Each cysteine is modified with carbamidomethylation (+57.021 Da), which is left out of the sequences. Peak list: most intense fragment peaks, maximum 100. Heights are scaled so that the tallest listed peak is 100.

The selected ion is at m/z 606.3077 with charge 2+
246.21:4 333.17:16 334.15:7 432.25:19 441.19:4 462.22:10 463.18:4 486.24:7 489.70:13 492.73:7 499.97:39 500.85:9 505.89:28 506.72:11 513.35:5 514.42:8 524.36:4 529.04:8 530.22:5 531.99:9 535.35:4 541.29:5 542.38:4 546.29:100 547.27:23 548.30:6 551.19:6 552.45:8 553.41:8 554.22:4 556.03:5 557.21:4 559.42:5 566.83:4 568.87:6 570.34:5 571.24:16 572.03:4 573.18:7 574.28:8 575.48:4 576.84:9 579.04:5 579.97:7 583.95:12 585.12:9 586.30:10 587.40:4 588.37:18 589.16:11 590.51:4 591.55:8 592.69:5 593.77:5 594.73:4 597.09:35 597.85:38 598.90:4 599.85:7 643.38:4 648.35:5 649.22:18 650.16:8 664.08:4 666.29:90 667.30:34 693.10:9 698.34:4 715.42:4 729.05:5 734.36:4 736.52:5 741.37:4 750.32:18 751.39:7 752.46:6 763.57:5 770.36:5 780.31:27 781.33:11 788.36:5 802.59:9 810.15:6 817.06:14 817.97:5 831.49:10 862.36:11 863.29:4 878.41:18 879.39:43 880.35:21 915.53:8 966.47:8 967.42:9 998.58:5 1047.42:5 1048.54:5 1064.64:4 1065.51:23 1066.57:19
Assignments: 246.21: y2 | 333.17: y3 | 432.25: y4 | 546.29: y5 | 750.32: y7 | 878.41: y8 | 462.22: b4 | 666.29: b6 | 780.31: b7 | 879.39: b8 | 966.47: b9 | 1065.51: b10 | 648.35: b6-H2O | 649.22: b6-NH3 | 862.36: b8-NH3 | 1047.42: b10-H2O | 1048.54: b10-NH3 | 597.09: parent-H2O²⁺ | 547.27: y5+i | 650.16: b6-NH3+i | 667.30: b6+i | 751.39: y7+i | 781.33: b7+i | 863.29: b8-NH3+i | 880.35: b8+i | 1066.57: b10+i
Potential peptides:
  GLYQGFNVSVQ	near certain, 99%
Formula: C55H82N14O17 | Calculated mass: 1210.5982 Da | Error: +2.2 ppm | Cleavages seen: 7 of 10 | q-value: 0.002 | Observed mass: 1210.601 Da

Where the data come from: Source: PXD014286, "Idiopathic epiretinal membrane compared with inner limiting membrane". Taxonomy: Homo sapiens. Conditions of this sample: material: epiretinal membrane; clinical group: idiopathic epiretinal membrane. The protease here was trypsin. Spectra were acquired by CID fragmentation; the instrument was Orbitrap Fusion. Fragment m/z values are accurate only to about 0.5.